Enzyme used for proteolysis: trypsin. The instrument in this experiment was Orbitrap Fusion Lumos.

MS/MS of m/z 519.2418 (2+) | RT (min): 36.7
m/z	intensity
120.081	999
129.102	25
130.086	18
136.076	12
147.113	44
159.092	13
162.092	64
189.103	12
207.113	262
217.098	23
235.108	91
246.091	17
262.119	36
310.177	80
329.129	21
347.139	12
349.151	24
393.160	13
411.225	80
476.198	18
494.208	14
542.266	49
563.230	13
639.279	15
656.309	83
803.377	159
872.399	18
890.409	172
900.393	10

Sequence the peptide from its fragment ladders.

Precursor (2+) at m/z 519.2418: neutral mass 1036.469 Da.

For the y series, read from the C-terminus and start from water plus a proton (19.018):
y1 147.113: +128.095 = K
y2 310.177: +163.064 = Y
y3 411.225: +101.048 = T
y4 542.266: +131.041 = M
y5 656.309: +114.043 = N
y6 803.377: +147.068 = F
y7 890.409: +87.032 = S
Step from the last y ion to MH+: 147.07 = F

We match the spectrum to FSFNMTYK, calculated mass 1036.469 Da.

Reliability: confident, 99%
Marked peaks: 120.081 [imm(F)] | 129.102 [y1-H2O] | 130.086 [y1-NH3] | 136.076 [imm(Y)] | 147.113 [y1] | 207.113 [a2] | 217.098 [b2-H2O] | 235.108 [b2] | 246.091 [int. NM] | 262.119 [int. FN] | 310.177 [y2] | 329.129 [int. NMT-H2O] | 347.139 [int. NMT] | 349.151 [int. SFN] | 393.160 [int. FNM] | 411.225 [y3] | 494.208 [int. FNMT] | 542.266 [y4] | 639.279 [y5-NH3] | 656.309 [y5] | 803.377 [y6] | 872.399 [y7-H2O] | 890.409 [y7]